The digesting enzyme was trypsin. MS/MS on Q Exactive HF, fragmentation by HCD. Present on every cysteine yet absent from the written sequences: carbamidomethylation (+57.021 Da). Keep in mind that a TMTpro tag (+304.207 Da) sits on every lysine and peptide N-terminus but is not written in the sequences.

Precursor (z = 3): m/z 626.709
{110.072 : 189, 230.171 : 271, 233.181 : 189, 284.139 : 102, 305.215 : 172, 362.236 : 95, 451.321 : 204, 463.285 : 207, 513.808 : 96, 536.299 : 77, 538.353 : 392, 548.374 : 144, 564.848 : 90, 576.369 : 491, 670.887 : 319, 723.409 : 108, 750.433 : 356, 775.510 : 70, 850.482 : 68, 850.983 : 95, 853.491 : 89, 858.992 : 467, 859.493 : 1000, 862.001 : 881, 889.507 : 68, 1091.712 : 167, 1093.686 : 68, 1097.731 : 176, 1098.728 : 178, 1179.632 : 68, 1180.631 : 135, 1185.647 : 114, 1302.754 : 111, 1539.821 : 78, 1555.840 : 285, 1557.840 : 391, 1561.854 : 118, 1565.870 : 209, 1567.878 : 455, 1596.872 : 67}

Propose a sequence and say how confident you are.
GTLPWLRPDSK, probability 0.99

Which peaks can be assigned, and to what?
305.215 is intact tag | 362.236 is b1 | 451.321 is y1 | 463.285 is b2 | 538.353 is y2 | 548.374 is a3 | 564.848 is b7++ | 576.369 is b3 | 670.887 is b9++ | 750.433 is y4 | 859.493 is b5 | 889.507 is y5-NH3 | 1302.754 is y8

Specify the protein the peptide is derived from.
S-adenosylmethionine synthase isoform type-2 (MAT2A, P31153), residues 171 to 181.